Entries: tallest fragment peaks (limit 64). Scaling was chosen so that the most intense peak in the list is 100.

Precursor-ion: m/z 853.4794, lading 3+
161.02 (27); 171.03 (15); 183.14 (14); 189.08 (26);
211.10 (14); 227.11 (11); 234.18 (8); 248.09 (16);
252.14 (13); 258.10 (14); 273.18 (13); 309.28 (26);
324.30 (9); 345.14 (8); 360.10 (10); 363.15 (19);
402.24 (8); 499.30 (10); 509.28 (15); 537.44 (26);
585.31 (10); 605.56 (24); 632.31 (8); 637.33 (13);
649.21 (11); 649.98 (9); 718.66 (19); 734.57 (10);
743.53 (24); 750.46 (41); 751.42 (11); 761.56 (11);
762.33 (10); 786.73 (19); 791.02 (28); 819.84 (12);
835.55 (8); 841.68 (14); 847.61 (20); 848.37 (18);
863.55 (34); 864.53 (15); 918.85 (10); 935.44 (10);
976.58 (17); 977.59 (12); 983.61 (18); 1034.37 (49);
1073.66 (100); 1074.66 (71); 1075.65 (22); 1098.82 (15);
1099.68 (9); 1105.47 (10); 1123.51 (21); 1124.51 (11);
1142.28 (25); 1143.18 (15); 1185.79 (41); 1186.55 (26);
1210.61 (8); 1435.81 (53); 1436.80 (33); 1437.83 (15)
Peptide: TSSSETEEK(+8)K(+8)PEK(+8)PLILQSLGPK(+8) [99%]
PTMs: a heavy SILAC label on K9, a heavy SILAC label on K10, a heavy SILAC label on K13 and a heavy SILAC label on K23; Calculated mass: 2557.4156 Da; Precursor mass error: +0.3 ppm; Matched intensity: 76%; Bonds covered: 17 of 22; From protein: CD2-associated protein (CD2AP, Q9Y5K6); Protein positions: 231-253; Taxon: Homo sapiens; Neutral mass: 2557.416 Da; Order taken from the database: E7-K9, P11-E12, S19-L20, P22-K23
Annotated peaks:
161.02 (27) a2; 171.03 (15) b2-H2O; 183.14 (14) ?; 189.08 (26) b2;
211.10 (14) ?; 227.11 (11) ?; 234.18 (8) y2-H2O; 248.09 (16) a3;
252.14 (13) y2; 258.10 (14) b3-H2O; 273.18 (13) ?; 309.28 (26) y3;
324.30 (9) ?; 345.14 (8) b4-H2O; 360.10 (10) ?; 363.15 (19) b4;
402.24 (8) ?; 499.30 (10) ?; 509.28 (15) y5; 537.44 (26) y10^2+;
585.31 (10) ?; 605.56 (24) y11^2+; 632.31 (8) ?; 637.33 (13) y6;
649.21 (11) ?; 649.98 (9) ?; 718.66 (19) y13^2+; 734.57 (10) b13-H2O^2+;
743.53 (24) b13^2+; 750.46 (41) y7; 751.42 (11) y7 13C; 761.56 (11) ?;
762.33 (10) ?; 786.73 (19) y14^2+; 791.02 (28) y21^3+; 819.84 (12) y22^3+;
835.55 (8) ?; 841.68 (14) ?; 847.61 (20) precursor-H2O^3+; 848.37 (18) ?;
863.55 (34) y8; 864.53 (15) y8 13C; 918.85 (10) ?; 935.44 (10) ?;
976.58 (17) y9; 977.59 (12) y9 13C; 983.61 (18) y17^2+; 1034.37 (49) y18^2+;
1073.66 (100) y10; 1074.66 (71) y10 13C; 1075.65 (22) ?; 1098.82 (15) y19^2+;
1099.68 (9) ?; 1105.47 (10) b10-H2O; 1123.51 (21) b10; 1124.51 (11) b10 13C;
1142.28 (25) y20^2+; 1143.18 (15) ?; 1185.79 (41) y21^2+; 1186.55 (26) ?;
1210.61 (8) ?; 1435.81 (53) y13; 1436.80 (33) y13 13C; 1437.83 (15) ?

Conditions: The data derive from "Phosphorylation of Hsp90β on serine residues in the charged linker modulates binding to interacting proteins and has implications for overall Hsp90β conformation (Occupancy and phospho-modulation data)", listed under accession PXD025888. The material is from Homo sapiens. Measured on Orbitrap Fusion. Fragments were measured at unit resolution, so match them within 0.5 m/z.